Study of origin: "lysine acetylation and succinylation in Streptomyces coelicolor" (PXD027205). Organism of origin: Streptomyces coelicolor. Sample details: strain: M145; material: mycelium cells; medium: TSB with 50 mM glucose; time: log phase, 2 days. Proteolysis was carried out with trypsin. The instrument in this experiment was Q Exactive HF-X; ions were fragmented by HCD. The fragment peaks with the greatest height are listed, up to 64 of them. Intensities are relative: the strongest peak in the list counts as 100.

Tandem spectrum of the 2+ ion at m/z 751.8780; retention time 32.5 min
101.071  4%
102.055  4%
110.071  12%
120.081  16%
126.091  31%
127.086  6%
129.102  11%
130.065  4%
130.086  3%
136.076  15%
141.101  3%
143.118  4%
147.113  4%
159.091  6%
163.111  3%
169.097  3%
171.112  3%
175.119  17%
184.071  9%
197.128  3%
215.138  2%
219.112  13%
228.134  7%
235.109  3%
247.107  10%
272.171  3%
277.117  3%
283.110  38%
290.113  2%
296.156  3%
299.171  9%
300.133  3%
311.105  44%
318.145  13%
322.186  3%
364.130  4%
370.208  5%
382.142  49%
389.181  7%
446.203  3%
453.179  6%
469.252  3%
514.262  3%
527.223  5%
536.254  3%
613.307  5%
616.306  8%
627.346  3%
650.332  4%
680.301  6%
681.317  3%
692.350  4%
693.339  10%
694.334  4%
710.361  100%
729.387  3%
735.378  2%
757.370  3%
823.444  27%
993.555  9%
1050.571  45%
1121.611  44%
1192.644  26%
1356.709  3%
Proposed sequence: M[+15.9949]YAAGK[+42.0106]IPGSFFR
Confidence: 99%
Modified residues: oxidation on M1 and acetylation on K6
Formula: C70H103N17O18S
Intensity explained: 81%
Backbone bonds with an ion: 10 of 12
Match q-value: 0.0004
Protein's organism: Streptomyces coelicolor
Measured neutral mass: 1501.741 Da
Residues whose order the peaks leave open: M1-Y2, G9-S10
Peaks accounted for:
101.071  4% "n/a"
102.055  4% "n/a"
110.071  12% "n/a"
120.081  16% "imm. F"
126.091  31% "imm. K(ac)-NH3"
127.086  6% "n/a"
129.102  11% "n/a"
130.065  4% "n/a"
130.086  3% "n/a"
136.076  15% "imm. Y"
141.101  3% "n/a"
143.118  4% "imm. K(ac)"
147.113  4% "n/a"
159.091  6% "n/a"
163.111  3% "n/a"
169.097  3% "n/a"
171.112  3% "n/a"
175.119  17% "y1"
184.071  9% "n/a"
197.128  3% "n/a"
215.138  2% "n/a"
219.112  13% "n/a"
228.134  7% "int GK[+42.0106]"
235.109  3% "int YA"
247.107  10% "b2-CH4SO"
272.171  3% "n/a"
277.117  3% "n/a"
283.110  38% "a2"
290.113  2% "n/a"
296.156  3% "n/a"
299.171  9% "int AGK[+42.0106]"
300.133  3% "n/a"
311.105  44% "b2"
318.145  13% "b3-CH4SO"
322.186  3% "y2"
364.130  4% "b3-H2O"
370.208  5% "int AAGK[+42.0106]"
382.142  49% "b3"
389.181  7% "b4-CH4SO"
446.203  3% "b5-CH4SO"
453.179  6% "b4"
469.252  3% "y3"
514.262  3% "n/a"
527.223  5% "n/a"
536.254  3% "n/a"
613.307  5% "y5"
616.306  8% "b6-CH4SO"
627.346  3% "n/a"
650.332  4% "n/a"
680.301  6% "b6"
681.317  3% "n/a"
692.350  4% "y6-H2O"
693.339  10% "y6-NH3"
694.334  4% "n/a"
710.361  100% "y6"
729.387  3% "b7-CH4SO"
735.378  2% "n/a"
757.370  3% "n/a"
823.444  27% "y7"
993.555  9% "y8"
1050.571  45% "y9"
1121.611  44% "y10"
1192.644  26% "y11"
1356.709  3% "n/a"